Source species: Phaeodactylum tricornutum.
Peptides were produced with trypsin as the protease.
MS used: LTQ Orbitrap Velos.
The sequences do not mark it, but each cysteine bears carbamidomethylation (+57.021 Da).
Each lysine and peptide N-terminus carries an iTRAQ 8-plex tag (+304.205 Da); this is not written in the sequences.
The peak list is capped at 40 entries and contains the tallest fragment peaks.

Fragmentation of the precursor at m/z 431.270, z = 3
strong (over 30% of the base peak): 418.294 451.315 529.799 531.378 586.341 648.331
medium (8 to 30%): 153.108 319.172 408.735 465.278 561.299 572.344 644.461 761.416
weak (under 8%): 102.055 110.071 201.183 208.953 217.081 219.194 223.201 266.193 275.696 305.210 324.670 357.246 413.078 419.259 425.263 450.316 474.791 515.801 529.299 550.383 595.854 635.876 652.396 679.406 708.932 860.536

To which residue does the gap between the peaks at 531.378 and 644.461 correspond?
The observed gap, 113.083, agrees with the residue mass of leucine or isoleucine (L/I), 113.084.

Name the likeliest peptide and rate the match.
ILISELSGR
Conf.: 0.99

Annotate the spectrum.
531.378 → b2+
648.331 → y6+
418.294 → b1+
561.299 → y5+
761.416 → y7+
319.172 → y3+
644.461 → b3+
305.210 → whole tag
425.263 → parent-H2O+++
860.536 → b5+
324.670 → y6++
102.055 → imm E

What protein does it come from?
(R)-citramalate synthase (PHATRDRAFT_38362, B7G5N8), residues 328 to 336.

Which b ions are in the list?
b1, b2, b3 and b5.

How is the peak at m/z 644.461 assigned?
Assignment for m/z 644.461: b3+, i.e. the first 3 residues (ILI), charge 1+.